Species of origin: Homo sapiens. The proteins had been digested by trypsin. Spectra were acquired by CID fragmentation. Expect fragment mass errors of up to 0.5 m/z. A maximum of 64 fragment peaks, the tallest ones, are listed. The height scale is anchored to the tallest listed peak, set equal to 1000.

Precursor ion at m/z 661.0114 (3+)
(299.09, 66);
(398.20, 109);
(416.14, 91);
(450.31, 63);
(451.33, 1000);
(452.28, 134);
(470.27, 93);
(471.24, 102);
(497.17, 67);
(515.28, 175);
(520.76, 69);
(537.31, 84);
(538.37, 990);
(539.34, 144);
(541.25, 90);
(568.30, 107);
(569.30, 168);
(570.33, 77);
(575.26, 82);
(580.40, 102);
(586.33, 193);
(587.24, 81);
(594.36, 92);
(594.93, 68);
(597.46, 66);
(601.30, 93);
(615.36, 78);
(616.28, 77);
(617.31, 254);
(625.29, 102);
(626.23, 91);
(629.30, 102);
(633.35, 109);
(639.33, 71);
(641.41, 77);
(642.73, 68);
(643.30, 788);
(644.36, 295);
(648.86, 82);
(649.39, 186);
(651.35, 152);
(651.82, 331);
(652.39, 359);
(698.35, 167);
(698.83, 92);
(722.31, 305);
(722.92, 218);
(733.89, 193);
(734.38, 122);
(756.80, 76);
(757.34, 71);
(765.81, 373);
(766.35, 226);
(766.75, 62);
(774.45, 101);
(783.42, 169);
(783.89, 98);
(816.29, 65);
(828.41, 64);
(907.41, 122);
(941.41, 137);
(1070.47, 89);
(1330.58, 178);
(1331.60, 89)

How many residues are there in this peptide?
Number of residues: 17.

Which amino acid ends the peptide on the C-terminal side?
K = lysine.

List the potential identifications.
NDSVVAGGGAIEMELSK(+304.21)
Posterior probability: 0.99

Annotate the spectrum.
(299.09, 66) b3-H2O;
(398.20, 109) b4-H2O;
(416.14, 91) b4;
(450.31, 63) ?;
(451.33, 1000) y1;
(452.28, 134) y1 isotope;
(470.27, 93) ?;
(471.24, 102) b11(2+);
(497.17, 67) b5-H2O;
(515.28, 175) b5;
(520.76, 69) y6(2+);
(537.31, 84) ?;
(538.37, 990) y2;
(539.34, 144) y2 isotope;
(541.25, 90) ?;
(568.30, 107) b6-H2O;
(569.30, 168) b6-NH3;
(570.33, 77) b6-NH3 isotope;
(575.26, 82) ?;
(580.40, 102) ?;
(586.33, 193) b6;
(587.24, 81) b6 isotope;
(594.36, 92) ?;
(594.93, 68) ?;
(597.46, 66) ?;
(601.30, 93) b13(2+);
(615.36, 78) a7;
(616.28, 77) ?;
(617.31, 254) ?;
(625.29, 102) b7-H2O;
(626.23, 91) ?;
(629.30, 102) ?;
(633.35, 109) ?;
(639.33, 71) ?;
(641.41, 77) y9(2+);
(642.73, 68) ?;
(643.30, 788) b7;
(644.36, 295) b7 isotope;
(648.86, 82) ?;
(649.39, 186) ?;
(651.35, 152) y3;
(651.82, 331) ?;
(652.39, 359) ?;
(698.35, 167) y11(2+);
(698.83, 92) ?;
(722.31, 305) b15(2+);
(722.92, 218) ?;
(733.89, 193) y12(2+);
(734.38, 122) ?;
(756.80, 76) b16-H2O(2+);
(757.34, 71) b9;
(765.81, 373) b16(2+);
(766.35, 226) ?;
(766.75, 62) ?;
(774.45, 101) y13-H2O(2+);
(783.42, 169) y13(2+);
(783.89, 98) ?;
(816.29, 65) ?;
(828.41, 64) b10;
(907.41, 122) ?;
(941.41, 137) b11;
(1070.47, 89) b12;
(1330.58, 178) b14;
(1331.60, 89) b14 isotope

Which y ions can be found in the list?
y1, y2, y3, y6, y9, y11, y12 and y13.

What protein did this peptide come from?
T-complex protein 1 subunit eta (CCT7, Q99832), residues 402 to 418.

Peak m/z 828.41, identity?
Ion b10 is the peak at m/z 828.41: the first 10 residues (NDSVVAGGGA), charge 1+.